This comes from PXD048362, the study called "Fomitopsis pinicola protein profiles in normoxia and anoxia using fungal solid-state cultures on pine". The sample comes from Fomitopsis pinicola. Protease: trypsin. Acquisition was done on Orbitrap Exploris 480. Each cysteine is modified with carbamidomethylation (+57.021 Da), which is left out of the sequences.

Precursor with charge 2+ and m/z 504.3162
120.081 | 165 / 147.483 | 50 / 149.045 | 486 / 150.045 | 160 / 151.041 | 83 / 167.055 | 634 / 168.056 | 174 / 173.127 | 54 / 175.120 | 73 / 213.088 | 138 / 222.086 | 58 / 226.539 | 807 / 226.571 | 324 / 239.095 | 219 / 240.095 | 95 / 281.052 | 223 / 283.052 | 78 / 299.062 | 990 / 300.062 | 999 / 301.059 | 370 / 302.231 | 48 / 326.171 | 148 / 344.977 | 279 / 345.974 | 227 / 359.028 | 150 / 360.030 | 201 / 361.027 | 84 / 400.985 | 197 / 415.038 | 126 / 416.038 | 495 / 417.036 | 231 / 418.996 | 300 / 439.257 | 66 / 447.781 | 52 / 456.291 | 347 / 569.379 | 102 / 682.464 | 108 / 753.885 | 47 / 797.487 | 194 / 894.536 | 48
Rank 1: LPDLIPLAR
Certainty: 0.90
Next best: n/a
Modified residues: none; Calculated mass: 1006.6175 Da; Bonds covered: 6 of 8; Precursor neutral mass: 1006.618 Da; Residues whose order the peaks leave open: P6-A8
Fragment ions:
120.081 | 165 [unassigned] / 147.483 | 50 [unassigned] / 149.045 | 486 [unassigned] / 150.045 | 160 [unassigned] / 151.041 | 83 [unassigned] / 167.055 | 634 [unassigned] / 168.056 | 174 [unassigned] / 173.127 | 54 [unassigned] / 175.120 | 73 [y1] / 213.088 | 138 [unassigned] / 222.086 | 58 [unassigned] / 226.539 | 807 [unassigned] / 226.571 | 324 [unassigned] / 239.095 | 219 [unassigned] / 240.095 | 95 [unassigned] / 281.052 | 223 [unassigned] / 283.052 | 78 [unassigned] / 299.062 | 990 [unassigned] / 300.062 | 999 [unassigned] / 301.059 | 370 [unassigned] / 302.231 | 48 [unassigned] / 326.171 | 148 [b3] / 344.977 | 279 [unassigned] / 345.974 | 227 [unassigned] / 359.028 | 150 [unassigned] / 360.030 | 201 [unassigned] / 361.027 | 84 [unassigned] / 400.985 | 197 [unassigned] / 415.038 | 126 [unassigned] / 416.038 | 495 [unassigned] / 417.036 | 231 [unassigned] / 418.996 | 300 [unassigned] / 439.257 | 66 [b4] / 447.781 | 52 [y8++] / 456.291 | 347 [y4] / 569.379 | 102 [y5] / 682.464 | 108 [y6] / 753.885 | 47 [unassigned] / 797.487 | 194 [y7] / 894.536 | 48 [y8]